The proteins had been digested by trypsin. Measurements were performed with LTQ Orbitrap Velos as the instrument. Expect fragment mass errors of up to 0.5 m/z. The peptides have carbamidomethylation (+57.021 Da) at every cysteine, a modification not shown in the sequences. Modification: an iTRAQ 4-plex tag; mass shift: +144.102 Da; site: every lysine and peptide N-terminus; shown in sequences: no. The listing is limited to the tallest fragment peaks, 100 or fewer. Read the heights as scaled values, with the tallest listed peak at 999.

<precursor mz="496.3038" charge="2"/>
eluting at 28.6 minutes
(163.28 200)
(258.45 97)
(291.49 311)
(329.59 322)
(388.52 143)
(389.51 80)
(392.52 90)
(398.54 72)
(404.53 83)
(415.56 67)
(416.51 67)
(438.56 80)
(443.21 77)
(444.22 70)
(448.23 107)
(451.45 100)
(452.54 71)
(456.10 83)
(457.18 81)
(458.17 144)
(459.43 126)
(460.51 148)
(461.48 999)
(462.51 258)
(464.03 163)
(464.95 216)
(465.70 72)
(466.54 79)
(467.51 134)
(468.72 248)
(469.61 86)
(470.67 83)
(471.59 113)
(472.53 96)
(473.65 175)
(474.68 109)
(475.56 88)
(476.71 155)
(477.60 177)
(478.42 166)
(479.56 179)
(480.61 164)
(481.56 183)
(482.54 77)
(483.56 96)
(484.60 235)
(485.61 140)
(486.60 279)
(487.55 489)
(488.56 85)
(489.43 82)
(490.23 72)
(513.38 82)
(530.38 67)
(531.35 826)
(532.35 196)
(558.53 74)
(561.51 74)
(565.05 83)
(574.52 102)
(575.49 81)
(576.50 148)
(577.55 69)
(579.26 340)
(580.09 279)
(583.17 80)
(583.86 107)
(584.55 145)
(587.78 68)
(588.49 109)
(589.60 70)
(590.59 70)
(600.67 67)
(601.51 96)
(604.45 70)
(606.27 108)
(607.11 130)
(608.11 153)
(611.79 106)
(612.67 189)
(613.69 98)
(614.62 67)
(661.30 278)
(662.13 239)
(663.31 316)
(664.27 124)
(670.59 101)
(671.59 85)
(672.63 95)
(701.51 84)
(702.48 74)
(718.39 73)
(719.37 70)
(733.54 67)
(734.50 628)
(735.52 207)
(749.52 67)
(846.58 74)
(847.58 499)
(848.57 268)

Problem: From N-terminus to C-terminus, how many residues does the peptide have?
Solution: It contains 7 residues.

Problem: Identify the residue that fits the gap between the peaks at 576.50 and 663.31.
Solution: The distance between the peaks is 86.81, which fits the residue mass of serine (S), 87.03.

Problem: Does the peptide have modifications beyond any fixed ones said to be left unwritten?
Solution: No, nothing to report.

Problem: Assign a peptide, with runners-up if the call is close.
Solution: IASDGLK 0.95

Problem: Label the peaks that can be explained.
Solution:
ion	m/z
y3	461.48
b4	531.35
y6	734.50
precursor-H2O 2+	487.55
b2	329.59
y5	663.31
y1	291.49
y3 M+1	462.51
y6 M+1	735.52
b4 M+1	532.35
y4	576.50
a3	388.52
y5 M+1	664.27
b5	588.49
b1	258.45
b6	701.51
y2	404.53
b4-H2O	513.38
y4-H2O	558.53
b3-H2O	398.54
y4 M+1	577.55
b3	416.51

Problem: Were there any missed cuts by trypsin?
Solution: Zero.

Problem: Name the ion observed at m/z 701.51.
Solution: At m/z 701.51 the ion is b6, which denotes the first 6 residues (IASDGL), charge 1+.

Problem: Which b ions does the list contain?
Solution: b1, b2, b3, b4, b5 and b6.

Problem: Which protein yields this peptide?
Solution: Small ribosomal subunit protein eS1 (RPS3A, P61247), residues 57 to 63.